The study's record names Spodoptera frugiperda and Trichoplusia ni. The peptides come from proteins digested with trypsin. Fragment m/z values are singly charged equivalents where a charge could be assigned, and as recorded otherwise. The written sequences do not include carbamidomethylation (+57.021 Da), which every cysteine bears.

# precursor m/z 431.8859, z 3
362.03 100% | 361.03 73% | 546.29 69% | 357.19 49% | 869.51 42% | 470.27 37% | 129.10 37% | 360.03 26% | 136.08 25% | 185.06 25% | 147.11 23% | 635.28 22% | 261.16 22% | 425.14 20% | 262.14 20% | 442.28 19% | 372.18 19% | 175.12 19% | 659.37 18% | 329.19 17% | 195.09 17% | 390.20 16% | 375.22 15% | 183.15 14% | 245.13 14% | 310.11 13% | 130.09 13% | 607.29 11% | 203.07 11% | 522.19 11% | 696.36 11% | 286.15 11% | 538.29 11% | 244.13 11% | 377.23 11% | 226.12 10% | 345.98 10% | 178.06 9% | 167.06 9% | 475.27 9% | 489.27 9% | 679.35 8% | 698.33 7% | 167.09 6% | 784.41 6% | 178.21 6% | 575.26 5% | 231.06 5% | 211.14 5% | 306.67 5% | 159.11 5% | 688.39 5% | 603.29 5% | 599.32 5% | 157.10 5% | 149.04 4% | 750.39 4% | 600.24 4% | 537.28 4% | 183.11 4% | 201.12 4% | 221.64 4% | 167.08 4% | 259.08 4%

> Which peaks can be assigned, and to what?
y5: 546.29
y8: 869.51
y1-H2O: 129.10
y1: 147.11
b6: 635.28
y2: 261.16
b4: 425.14
y3-H2O: 372.18
y6: 659.37
y3: 390.20
internal-DGH: 310.11
y1-NH3: 130.09
a6: 607.29
a2: 203.07
b5: 522.19
y2-NH3: 244.13
y4: 489.27
b2: 231.06

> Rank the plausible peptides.
DDGHPIIGVENK
Confidence: 0.99